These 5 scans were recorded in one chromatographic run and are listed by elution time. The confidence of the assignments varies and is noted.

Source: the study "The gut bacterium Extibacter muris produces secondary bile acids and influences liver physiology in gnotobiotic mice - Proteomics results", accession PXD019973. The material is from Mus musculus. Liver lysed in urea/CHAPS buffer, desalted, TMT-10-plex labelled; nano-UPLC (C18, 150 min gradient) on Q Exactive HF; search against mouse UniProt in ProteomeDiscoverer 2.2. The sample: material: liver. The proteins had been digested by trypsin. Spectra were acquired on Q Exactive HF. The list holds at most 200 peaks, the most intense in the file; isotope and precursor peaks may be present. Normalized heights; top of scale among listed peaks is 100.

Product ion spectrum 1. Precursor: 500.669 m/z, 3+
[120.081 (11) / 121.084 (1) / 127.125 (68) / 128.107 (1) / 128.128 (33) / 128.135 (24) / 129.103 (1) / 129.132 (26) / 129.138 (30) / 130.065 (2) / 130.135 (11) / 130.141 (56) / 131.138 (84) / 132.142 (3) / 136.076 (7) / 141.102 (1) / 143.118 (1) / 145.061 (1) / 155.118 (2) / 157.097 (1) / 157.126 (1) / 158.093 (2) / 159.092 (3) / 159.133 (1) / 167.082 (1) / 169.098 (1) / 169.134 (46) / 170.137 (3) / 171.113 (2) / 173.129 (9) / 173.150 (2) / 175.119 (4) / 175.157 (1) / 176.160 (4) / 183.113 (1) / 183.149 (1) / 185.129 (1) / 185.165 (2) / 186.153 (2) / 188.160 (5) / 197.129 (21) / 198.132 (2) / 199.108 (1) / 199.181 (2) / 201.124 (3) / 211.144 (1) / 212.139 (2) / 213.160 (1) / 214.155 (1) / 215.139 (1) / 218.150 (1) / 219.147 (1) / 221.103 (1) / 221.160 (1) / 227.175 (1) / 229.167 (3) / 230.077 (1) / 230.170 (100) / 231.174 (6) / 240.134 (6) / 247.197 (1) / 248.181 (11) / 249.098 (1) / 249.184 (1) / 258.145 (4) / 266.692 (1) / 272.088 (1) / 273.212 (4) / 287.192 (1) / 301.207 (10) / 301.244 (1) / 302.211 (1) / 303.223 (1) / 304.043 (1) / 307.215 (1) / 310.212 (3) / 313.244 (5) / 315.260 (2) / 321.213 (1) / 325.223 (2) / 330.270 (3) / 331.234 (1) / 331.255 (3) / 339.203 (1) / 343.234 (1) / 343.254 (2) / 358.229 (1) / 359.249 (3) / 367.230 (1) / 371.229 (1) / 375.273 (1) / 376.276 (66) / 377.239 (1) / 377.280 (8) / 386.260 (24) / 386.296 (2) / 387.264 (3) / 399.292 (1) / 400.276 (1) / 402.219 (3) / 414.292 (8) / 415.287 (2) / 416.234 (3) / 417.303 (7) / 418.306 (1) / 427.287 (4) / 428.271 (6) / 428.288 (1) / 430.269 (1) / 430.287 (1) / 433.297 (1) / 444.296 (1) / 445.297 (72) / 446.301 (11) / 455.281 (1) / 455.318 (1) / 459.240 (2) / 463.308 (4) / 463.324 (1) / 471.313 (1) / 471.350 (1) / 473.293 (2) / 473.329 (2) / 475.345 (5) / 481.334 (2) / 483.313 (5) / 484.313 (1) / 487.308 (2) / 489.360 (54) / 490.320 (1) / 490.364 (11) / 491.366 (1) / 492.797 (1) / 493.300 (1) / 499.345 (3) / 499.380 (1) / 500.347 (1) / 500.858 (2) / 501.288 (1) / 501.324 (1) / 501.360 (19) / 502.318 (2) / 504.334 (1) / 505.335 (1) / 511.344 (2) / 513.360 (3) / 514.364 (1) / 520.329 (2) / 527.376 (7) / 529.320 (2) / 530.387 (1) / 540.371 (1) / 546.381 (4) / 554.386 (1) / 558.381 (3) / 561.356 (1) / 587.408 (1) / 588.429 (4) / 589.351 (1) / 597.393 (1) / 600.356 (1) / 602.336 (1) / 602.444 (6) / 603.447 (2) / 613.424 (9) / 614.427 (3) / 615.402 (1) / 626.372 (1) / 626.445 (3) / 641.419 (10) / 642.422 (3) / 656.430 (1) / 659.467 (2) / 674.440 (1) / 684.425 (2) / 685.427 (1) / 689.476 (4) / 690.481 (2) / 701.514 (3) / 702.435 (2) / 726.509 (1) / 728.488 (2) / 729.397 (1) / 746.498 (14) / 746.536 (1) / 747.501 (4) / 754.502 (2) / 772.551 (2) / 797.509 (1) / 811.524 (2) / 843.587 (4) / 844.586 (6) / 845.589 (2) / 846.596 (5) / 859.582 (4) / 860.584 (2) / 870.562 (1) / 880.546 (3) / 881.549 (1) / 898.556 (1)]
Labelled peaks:
y1: 376.28
y2: 489.36
y3: 602.44
y4: 689.48
y5: 746.50
y6: 859.58
b2: 445.30
b4: 641.42
b4^2: 321.21
b5: 754.50
b6: 811.52
b7: 898.56
y1-NH3: 359.25
y2-H2O: 471.35
y5-H2O: 728.49
y7-NH3^2: 471.31
b2-H2O: 427.29
b2-NH3: 428.27
b7-H2O: 880.55
a2: 417.30
a4: 613.42
a5: 726.51
a7: 870.56
internal-LGS-H2O: 240.13
internal-LGS: 258.15
internal-PVL: 310.21
internal-LGSI: 371.23
internal-K[TMT6plex]PV: 554.39
intact tag: 230.17
reporter ion: 127.13
reporter ion: 128.13
reporter ion: 128.14
reporter ion: 129.13
reporter ion: 129.14
reporter ion: 130.14
reporter ion: 130.14
reporter ion: 131.14
reporter ion M+1: 132.14
intact tag M+1: 231.17
y1 M+1: 377.28
a2 M+1: 418.31
b2-H2O M+1: 428.29
b2 M+1: 446.30
y2 M+1: 490.36
y2 M+2: 491.37
y3 M+1: 603.45
a4 M+1: 614.43
b4 M+1: 642.42
y4 M+1: 690.48
y5 M+1: 747.50
y6 M+1: 860.58
b7-H2O M+1: 881.55
Sequence: SK[TMT6plex]PVLGSIIK[TMT6plex] (very strong, 99%)

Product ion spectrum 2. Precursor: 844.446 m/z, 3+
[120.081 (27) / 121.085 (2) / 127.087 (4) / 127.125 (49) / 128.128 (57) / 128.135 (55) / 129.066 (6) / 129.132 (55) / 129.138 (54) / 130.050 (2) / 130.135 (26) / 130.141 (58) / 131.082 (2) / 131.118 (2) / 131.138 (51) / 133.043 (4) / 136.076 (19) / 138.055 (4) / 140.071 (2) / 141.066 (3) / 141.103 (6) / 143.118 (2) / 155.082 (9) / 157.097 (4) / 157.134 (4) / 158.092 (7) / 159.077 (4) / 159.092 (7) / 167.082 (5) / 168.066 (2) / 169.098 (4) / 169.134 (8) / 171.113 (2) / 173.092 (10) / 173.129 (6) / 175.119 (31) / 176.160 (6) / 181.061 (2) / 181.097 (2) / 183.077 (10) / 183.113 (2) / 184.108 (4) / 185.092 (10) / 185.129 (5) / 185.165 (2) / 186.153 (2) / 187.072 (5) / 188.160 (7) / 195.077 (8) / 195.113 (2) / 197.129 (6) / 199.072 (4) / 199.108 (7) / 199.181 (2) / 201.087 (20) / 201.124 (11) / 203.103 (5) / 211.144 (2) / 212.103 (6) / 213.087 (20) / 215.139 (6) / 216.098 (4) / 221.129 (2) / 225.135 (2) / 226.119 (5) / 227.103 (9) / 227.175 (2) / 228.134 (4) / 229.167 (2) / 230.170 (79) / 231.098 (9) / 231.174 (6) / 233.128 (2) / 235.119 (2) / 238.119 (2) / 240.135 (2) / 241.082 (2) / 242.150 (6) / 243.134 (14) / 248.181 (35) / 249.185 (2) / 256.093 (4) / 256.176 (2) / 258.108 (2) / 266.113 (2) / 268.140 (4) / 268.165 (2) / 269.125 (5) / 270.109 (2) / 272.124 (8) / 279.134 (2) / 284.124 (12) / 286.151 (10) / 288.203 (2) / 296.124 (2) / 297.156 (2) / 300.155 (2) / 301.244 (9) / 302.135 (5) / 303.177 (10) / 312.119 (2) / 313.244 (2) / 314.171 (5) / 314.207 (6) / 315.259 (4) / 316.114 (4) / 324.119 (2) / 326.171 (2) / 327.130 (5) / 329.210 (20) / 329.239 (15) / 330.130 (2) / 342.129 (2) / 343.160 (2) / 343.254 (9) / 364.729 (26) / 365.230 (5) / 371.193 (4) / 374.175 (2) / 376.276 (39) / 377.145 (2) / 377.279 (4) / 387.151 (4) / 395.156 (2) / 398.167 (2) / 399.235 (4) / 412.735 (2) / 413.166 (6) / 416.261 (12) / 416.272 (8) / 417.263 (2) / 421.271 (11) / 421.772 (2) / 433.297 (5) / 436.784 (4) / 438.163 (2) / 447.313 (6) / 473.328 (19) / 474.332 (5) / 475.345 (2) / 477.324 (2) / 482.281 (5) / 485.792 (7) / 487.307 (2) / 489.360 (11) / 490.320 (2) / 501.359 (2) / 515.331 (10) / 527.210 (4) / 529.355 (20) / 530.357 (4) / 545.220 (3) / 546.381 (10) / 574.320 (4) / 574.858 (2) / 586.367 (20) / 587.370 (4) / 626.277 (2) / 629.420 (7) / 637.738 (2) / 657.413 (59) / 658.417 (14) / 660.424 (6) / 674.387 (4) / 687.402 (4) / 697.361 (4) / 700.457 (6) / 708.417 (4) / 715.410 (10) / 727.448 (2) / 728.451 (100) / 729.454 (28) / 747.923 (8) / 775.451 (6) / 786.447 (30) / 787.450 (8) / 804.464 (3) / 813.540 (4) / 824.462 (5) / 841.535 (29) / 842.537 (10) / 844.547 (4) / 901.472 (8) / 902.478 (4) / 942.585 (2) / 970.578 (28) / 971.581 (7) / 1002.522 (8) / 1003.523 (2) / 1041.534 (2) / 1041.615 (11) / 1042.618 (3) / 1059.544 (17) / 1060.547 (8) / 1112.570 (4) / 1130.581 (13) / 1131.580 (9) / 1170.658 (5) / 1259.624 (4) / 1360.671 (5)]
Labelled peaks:
y1: 175.12
y2: 303.18
y3: 416.26
y4: 515.33
y5: 586.37
y6: 715.41
y7: 786.45
y8: 901.47
y9: 1002.52
y10: 1059.54
y11: 1130.58
y12: 1259.62
y13: 1360.67
b1: 329.24
b2: 416.27
b3: 529.36
b4: 657.41
b5: 728.45
b6: 841.54
b7: 970.58
b8: 1041.62
b9: 1170.66
y1-NH3: 158.09
y2-NH3: 286.15
y3-NH3: 399.24
y10-H2O: 1041.53
y11-H2O: 1112.57
a1: 301.24
a3: 501.36
a4: 629.42
a5: 700.46
a6: 813.54
a7: 942.59
internal-AG: 129.07
internal-GT-CO: 131.08
internal-GT-H2O: 141.07
internal-AV-CO: 143.12
internal-AL-CO: 157.13
internal-GT: 159.08
internal-AV: 171.11
internal-EA-CO: 173.09
internal-SL-CO: 173.13
internal-EA-H2O: 183.08
internal-SL-H2O: 183.11
internal-AL: 185.13
internal-DA: 187.07
internal-EA: 201.09
internal-SL: 201.12
internal-ET-CO: 203.10
internal-ET-H2O: 213.09
internal-LE-CO: 215.14
internal-ET: 231.10
internal-LQ: 242.15
internal-LE: 243.13
internal-EAG: 258.11
internal-AEA: 272.12
internal-AET-H2O: 284.12
internal-EAV: 300.16
internal-AET: 302.14
internal-EAE-H2O: 312.12
internal-ALE: 314.17
internal-DAE: 316.11
internal-EAE: 330.13
internal-AEAV: 371.19
internal-DAEA: 387.15
intact tag: 230.17
reporter ion: 127.13
reporter ion: 128.13
reporter ion: 128.14
reporter ion: 129.13
reporter ion: 129.14
reporter ion: 130.14
reporter ion: 130.14
reporter ion: 131.14
intact tag M+1: 231.17
y3 M+1: 417.26
b3 M+1: 530.36
y5 M+1: 587.37
b4 M+1: 658.42
b5 M+1: 729.45
y7 M+1: 787.45
b6 M+1: 842.54
y8 M+1: 902.48
b7 M+1: 971.58
y9 M+1: 1003.52
b8 M+1: 1042.62
y10 M+1: 1060.55
y11 M+1: 1131.58
Sequence: [TMT6plex]-VSLQALEAETEAGTDAEAVIQR isolated at M+1 (very strong, 99%)

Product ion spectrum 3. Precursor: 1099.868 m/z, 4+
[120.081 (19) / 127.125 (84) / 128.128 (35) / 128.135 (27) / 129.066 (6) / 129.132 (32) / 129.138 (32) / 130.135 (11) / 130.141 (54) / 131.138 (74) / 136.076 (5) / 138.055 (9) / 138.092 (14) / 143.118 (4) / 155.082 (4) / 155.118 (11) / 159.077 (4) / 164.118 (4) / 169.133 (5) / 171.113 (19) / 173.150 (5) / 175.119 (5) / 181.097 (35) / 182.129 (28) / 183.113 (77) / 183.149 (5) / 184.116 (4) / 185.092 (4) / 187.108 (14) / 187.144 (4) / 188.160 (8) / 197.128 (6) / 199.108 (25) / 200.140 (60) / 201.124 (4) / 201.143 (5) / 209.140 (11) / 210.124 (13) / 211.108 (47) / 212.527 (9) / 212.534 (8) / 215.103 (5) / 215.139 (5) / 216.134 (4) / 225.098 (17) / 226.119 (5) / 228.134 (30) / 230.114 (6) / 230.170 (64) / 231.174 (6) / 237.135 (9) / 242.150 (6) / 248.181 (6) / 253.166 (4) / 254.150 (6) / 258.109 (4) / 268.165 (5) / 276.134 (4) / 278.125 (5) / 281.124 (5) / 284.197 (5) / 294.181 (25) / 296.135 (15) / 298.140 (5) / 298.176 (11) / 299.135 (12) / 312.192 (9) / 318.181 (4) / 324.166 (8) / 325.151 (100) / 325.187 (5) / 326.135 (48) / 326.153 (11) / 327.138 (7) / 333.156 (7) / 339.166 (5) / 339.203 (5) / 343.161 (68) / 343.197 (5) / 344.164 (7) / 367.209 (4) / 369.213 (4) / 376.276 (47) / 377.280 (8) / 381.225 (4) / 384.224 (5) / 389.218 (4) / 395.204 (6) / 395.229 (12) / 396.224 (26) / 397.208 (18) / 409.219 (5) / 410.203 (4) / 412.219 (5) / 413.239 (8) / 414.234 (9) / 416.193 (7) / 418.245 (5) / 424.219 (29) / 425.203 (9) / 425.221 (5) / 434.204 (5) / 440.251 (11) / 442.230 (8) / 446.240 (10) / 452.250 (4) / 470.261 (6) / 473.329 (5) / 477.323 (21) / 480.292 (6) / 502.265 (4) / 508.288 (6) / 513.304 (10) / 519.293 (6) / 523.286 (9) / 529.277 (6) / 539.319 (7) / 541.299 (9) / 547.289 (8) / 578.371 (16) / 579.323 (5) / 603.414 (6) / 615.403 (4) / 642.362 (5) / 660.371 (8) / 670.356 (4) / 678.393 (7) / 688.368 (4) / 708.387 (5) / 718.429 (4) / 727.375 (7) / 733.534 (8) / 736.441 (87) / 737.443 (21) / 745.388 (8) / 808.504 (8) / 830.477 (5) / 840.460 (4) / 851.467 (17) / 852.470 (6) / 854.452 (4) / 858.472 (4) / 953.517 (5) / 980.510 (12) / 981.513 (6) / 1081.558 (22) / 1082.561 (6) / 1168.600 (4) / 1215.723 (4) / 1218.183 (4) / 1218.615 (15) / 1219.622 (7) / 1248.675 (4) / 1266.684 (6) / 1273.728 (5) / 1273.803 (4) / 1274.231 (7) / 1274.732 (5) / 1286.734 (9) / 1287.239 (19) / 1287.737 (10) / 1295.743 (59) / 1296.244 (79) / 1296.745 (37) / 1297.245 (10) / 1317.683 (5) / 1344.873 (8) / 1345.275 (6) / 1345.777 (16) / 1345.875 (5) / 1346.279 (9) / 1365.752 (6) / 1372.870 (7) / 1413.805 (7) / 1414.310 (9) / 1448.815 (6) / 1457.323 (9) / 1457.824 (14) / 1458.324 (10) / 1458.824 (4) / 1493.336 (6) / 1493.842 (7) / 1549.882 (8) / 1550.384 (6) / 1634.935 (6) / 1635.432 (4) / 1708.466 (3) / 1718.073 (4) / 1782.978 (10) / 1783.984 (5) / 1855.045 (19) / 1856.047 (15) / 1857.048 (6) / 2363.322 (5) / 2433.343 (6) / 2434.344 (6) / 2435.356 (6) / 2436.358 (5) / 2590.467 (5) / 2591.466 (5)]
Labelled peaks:
y1: 376.28
y2: 477.32
y3: 578.37
y5: 736.44
y6: 851.47
y7: 980.51
y8: 1081.56
y9: 1218.62
y10: 1317.68
y15: 1782.98
y22: 2590.47
y22^2: 1295.74
y23^2: 1345.28
y24^2: 1413.81
y25^2: 1457.32
y35^3: 1286.73
b2: 228.13
b3: 343.16
b4: 442.23
y5-H2O: 718.43
y22-NH3^2: 1287.24
y25-NH3^2: 1448.82
b2-H2O: 210.12
b2-NH3: 211.11
b3-H2O: 325.15
b3-NH3: 326.14
b4-H2O: 424.22
b4-NH3: 425.20
b12-H2O: 1168.60
a2: 200.14
a4: 414.23
internal-GA: 129.07
internal-GI-CO: 143.12
internal-PG: 155.08
internal-TG: 159.08
internal-VP-CO: 169.13
internal-GI: 171.11
internal-PT-H2O: 181.10
internal-VD-CO: 187.11
internal-TL-CO: 187.14
internal-VP: 197.13
internal-PT: 199.11
internal-HV-CO: 209.14
internal-VD: 215.10
internal-TL: 215.14
internal-SH: 225.10
internal-TGA: 230.11
internal-HV: 237.14
internal-LQ: 242.15
internal-PGL: 268.17
internal-GAF: 276.13
internal-ASH-H2O: 278.13
internal-GIL: 284.20
internal-PTL-H2O: 294.18
internal-ASH: 296.14
internal-VPT: 298.18
internal-PTL: 312.19
internal-FGI: 318.18
internal-SHV: 324.17
internal-TLQ-H2O: 325.19
internal-GAFG: 333.16
internal-TLQ: 343.20
internal-AFGI: 389.22
internal-ASHV: 395.20
internal-LASH: 409.22
internal-PTLT: 413.24
internal-PTLQ: 440.25
internal-PTLTG: 470.26
internal-PTLQV: 539.32
internal-PTLTGA: 541.30
Imm-F: 120.08
intact tag: 230.17
reporter ion: 127.13
reporter ion: 128.13
reporter ion: 128.14
reporter ion: 129.13
reporter ion: 129.14
reporter ion: 130.14
reporter ion: 130.14
reporter ion: 131.14
a2 M+1: 201.14
intact tag M+1: 231.17
b3-H2O M+1: 326.15
b3-NH3 M+1: 327.14
b3 M+1: 344.16
y1 M+1: 377.28
b4-H2O M+1: 425.22
y5 M+1: 737.44
y6 M+1: 852.47
y7 M+1: 981.51
y8 M+1: 1082.56
y9 M+1: 1219.62
y22-NH3^2 M+1: 1287.74
y22^2 M+1: 1296.24
y22^2 M+2: 1296.75
y22^2 M+3: 1297.25
y23^2 M+1: 1345.78
y23^2 M+2: 1346.28
y24^2 M+1: 1414.31
y25^2 M+1: 1457.82
y25^2 M+2: 1458.32
y25^2 M+3: 1458.82
y15 M+1: 1783.98
y22 M+1: 2591.47
Sequence: QVDVPTLTGAFGILASHVPTLQVLRPGLVVVHTEDGTTTK[TMT6plex] (strong, 90%)

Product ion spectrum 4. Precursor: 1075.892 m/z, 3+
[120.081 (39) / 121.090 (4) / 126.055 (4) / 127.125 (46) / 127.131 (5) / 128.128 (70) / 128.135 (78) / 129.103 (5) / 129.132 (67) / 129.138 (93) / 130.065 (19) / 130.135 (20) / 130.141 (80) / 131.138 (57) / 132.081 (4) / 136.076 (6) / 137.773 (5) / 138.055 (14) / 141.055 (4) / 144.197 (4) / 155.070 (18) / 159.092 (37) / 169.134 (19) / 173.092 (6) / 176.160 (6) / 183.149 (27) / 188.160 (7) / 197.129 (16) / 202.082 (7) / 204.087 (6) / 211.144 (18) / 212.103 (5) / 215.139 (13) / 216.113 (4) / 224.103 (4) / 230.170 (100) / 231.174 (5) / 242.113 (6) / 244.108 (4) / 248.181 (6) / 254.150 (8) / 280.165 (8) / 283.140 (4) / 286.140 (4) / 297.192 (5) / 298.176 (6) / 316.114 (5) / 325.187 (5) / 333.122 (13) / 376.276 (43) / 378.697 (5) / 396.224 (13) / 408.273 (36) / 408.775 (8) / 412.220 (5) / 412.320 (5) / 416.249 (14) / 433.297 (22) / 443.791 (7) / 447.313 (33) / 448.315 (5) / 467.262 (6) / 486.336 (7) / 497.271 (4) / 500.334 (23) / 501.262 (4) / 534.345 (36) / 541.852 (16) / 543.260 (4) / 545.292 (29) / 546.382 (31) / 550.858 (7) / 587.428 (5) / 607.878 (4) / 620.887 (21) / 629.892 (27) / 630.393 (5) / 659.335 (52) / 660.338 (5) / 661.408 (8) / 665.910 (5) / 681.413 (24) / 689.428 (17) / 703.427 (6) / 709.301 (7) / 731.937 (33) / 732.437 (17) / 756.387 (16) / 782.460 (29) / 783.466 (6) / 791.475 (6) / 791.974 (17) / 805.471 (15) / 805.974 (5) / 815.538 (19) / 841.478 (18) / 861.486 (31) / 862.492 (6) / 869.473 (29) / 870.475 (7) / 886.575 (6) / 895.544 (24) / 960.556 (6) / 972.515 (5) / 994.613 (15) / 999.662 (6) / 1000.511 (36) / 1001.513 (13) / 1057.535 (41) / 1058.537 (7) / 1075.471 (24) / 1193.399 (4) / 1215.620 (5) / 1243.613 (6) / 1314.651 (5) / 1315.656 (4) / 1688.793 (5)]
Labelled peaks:
y1: 376.28
y2: 447.31
y3: 534.35
y4: 681.41
y5: 782.46
y6: 895.54
y7: 994.61
b1: 416.25
b2: 545.29
b3: 659.34
b4: 756.39
b5: 869.47
b6: 1000.51
b7: 1057.54
b8: 1243.61
b9: 1314.65
b13: 1688.79
a5: 841.48
a6: 972.52
a8: 1215.62
internal-PLS-H2O: 280.17
internal-PLS: 298.18
internal-NPL: 325.19
internal-SNM: 333.12
internal-PLSN: 412.22
internal-PLSNM: 543.26
Imm-F: 120.08
Imm-W: 159.09
intact tag: 230.17
reporter ion: 127.13
reporter ion: 127.13
reporter ion: 128.13
reporter ion: 128.14
reporter ion: 129.13
reporter ion: 129.14
reporter ion: 130.14
reporter ion: 130.14
reporter ion: 131.14
intact tag M+1: 231.17
y2 M+1: 448.32
b3 M+1: 660.34
y5 M+1: 783.47
b5 M+1: 870.48
b6 M+1: 1001.51
b7 M+1: 1058.54
b9 M+1: 1315.66
Sequence: [TMT6plex]-WENPLMGWASTADPLSNMVLTFSAK[TMT6plex] isolated at M+1 (very strong, 98%)

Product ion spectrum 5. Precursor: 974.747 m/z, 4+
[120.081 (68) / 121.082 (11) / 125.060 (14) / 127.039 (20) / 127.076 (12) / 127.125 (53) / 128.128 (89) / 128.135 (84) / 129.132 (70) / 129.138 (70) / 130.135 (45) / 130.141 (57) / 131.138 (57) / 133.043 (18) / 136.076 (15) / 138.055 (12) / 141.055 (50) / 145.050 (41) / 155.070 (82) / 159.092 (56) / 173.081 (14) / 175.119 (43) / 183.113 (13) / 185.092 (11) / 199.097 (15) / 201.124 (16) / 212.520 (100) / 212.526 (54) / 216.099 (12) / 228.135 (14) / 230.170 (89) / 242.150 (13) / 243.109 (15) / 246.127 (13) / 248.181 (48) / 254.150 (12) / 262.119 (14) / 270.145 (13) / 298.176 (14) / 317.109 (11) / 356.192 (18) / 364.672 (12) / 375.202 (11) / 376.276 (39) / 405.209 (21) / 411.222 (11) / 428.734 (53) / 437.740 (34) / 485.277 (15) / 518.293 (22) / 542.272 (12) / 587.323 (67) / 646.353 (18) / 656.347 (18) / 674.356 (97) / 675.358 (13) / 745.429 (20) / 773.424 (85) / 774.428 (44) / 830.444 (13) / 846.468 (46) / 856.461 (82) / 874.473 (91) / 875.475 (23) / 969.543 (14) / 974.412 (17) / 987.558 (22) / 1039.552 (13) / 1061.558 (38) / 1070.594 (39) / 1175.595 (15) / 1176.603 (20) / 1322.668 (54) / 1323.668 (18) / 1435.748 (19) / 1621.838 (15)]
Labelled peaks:
y1: 175.12
y3: 405.21
y4: 518.29
y5: 646.35
y7: 846.47
y9: 1061.56
y10: 1175.60
y11: 1322.67
y12: 1435.75
y13: 1621.84
b3: 587.32
b4: 674.36
b5: 773.42
b6: 874.47
b7: 987.56
b4-H2O: 656.35
b6-H2O: 856.46
b7-H2O: 969.54
b8-H2O: 1070.59
a5: 745.43
internal-VT-H2O: 183.11
internal-VT: 201.12
internal-SQ: 216.10
internal-NI: 228.14
internal-IQ: 242.15
internal-GAN: 243.11
internal-FN: 262.12
internal-SND: 317.11
internal-NIQ: 356.19
internal-LFN: 375.20
internal-NIQW: 542.27
Imm-F: 120.08
Imm-C(cam): 133.04
Imm-W: 159.09
intact tag: 230.17
reporter ion: 127.13
reporter ion: 128.13
reporter ion: 128.14
reporter ion: 129.13
reporter ion: 129.14
reporter ion: 130.14
reporter ion: 130.14
reporter ion: 131.14
b4 M+1: 675.36
b5 M+1: 774.43
b6 M+1: 875.48
y10 M+1: 1176.60
y11 M+1: 1323.67
Sequence: [TMT6plex]-ELDSVTLTC[Carbamidomethyl]LSNDIGANIQWLFNSQSLQLTER isolated at M+1 (very weak, 35%) or [TMT6plex]-ELDSVTLTC[Carbamidomethyl]LSN[Deamidated]DIGANIQWLFNSQSLQLTER (very weak, 25%) or [TMT6plex]-ELDSVTLTC[Carbamidomethyl]LSNDIGAN[Deamidated]IQWLFNSQSLQLTER (very weak, 25%) or [TMT6plex]-ELDSVTLTC[Carbamidomethyl]LSNDIGANIQ[Deamidated]WLFNSQSLQLTER (very weak, 5%)